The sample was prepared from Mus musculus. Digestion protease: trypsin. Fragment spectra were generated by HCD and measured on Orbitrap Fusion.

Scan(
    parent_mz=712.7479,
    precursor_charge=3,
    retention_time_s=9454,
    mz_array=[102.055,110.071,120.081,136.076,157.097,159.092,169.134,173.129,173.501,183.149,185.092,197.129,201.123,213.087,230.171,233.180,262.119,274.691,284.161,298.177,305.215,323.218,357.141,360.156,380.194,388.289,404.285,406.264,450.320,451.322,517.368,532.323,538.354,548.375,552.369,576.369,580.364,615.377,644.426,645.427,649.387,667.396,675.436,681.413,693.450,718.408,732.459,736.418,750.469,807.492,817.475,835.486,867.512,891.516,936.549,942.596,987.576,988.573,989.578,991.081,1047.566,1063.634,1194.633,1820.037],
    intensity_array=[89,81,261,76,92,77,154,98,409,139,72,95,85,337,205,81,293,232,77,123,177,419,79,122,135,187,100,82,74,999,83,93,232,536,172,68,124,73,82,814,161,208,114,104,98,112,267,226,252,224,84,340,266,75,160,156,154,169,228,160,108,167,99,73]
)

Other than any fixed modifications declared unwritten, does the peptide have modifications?
Yes, a TMTpro tag on K2 and a TMTpro tag on K14.

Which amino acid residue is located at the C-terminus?
Lysine, written K.

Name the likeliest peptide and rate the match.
{"SK(tmtpro)ESVPDFPLSPPK(tmtpro)": "99%"}

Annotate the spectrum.
m/z 102.055: Imm-E
m/z 120.081: Imm-F
m/z 157.097: int(SP-28)
m/z 169.134: int(VP-28)
m/z 173.129: int(LS-28)
m/z 185.092: int(SP)
m/z 197.129: int(VP)
m/z 201.123: int(LS)
m/z 213.087: int(PD)
m/z 274.691: y2(2+)
m/z 284.161: int(SVP)
m/z 298.177: int(PLS)
m/z 305.215: intact tag
m/z 323.218: y3(2+)
m/z 360.156: int(PDF)
m/z 451.322: y1
m/z 548.375: y2
m/z 645.427: y3
m/z 649.387: b3
m/z 718.408: b4-18
m/z 732.459: y4
m/z 736.418: b4
m/z 807.492: a5
m/z 817.475: b5-18
m/z 835.486: b5
m/z 942.596: y6
m/z 1047.566: b7
m/z 1194.633: b8

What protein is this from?
Stathmin (Stmn1, P54227), residues 28 to 41.

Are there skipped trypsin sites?
Missed after K2; count 1.

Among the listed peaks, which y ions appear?
y1, y2, y3, y4 and y6.

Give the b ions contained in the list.
b3, b4, b5, b7 and b8.